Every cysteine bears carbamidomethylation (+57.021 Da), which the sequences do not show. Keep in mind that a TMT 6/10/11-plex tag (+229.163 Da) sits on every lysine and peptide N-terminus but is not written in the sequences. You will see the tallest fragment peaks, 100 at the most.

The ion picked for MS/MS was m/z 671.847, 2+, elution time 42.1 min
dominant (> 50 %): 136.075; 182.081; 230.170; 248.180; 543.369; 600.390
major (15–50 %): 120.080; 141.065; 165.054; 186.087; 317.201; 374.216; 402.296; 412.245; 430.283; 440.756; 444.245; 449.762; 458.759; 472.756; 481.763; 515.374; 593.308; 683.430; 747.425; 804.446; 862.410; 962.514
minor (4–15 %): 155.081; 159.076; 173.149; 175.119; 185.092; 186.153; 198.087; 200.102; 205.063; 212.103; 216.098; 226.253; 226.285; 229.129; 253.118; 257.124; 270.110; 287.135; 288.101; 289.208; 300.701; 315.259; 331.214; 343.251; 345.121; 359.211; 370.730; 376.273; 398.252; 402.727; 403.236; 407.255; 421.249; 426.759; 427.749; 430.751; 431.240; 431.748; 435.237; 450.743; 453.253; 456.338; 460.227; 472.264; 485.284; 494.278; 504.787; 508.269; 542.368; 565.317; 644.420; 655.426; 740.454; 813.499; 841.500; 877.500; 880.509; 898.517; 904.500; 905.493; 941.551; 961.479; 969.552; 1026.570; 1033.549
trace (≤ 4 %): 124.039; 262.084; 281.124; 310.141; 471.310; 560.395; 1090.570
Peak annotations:
y1 +Y	182.081
y2 +A	253.118
y3 +G	310.141
b1 +S	317.201
b2 +I	430.283
b3 +I	543.369
b4 +G	600.390
b5 +M(ox)	747.425
b6 +G	804.446
b7 +T	905.493
b8 +G	962.514
b9 +A	1033.549
b10 +G	1090.570
b5-CH4SO	683.430
b7-CH4SO	841.500
b8-CH4SO	898.517
b9-CH4SO	969.552
b10-CH4SO	1026.570
a1	289.208
a3	515.374
a7	877.500
int GAG	186.087
int GTG-H2O	198.087
int AGA	200.102
int GTG	216.098
int GAGA	257.124
int GM(ox)G	262.084
int GTGA	287.135
immonium Y	136.075
intact tag	230.170
Interpretation: SIIGM(ox)GTGAGAY 99%
Chemical formula: C55[13C]4H96N13[15N]O19S
Share of listed intensity explained: 48%
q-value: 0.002
Source protein: Protein NDRG1 (NDRG1, Q92597)
Measured neutral mass: 1341.679 Da

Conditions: The sample was prepared from Homo sapiens. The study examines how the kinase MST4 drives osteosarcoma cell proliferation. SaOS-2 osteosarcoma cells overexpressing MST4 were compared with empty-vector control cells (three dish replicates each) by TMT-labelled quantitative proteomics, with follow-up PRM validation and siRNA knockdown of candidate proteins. Recorded for this sample: strain: SaOS-2; material: osteosarcoma cells; tmt mix: MST4 overexpression and empty vector control, three replicates each. Enzyme: trypsin. Recorded with HCD fragmentation (instrument: Orbitrap Fusion).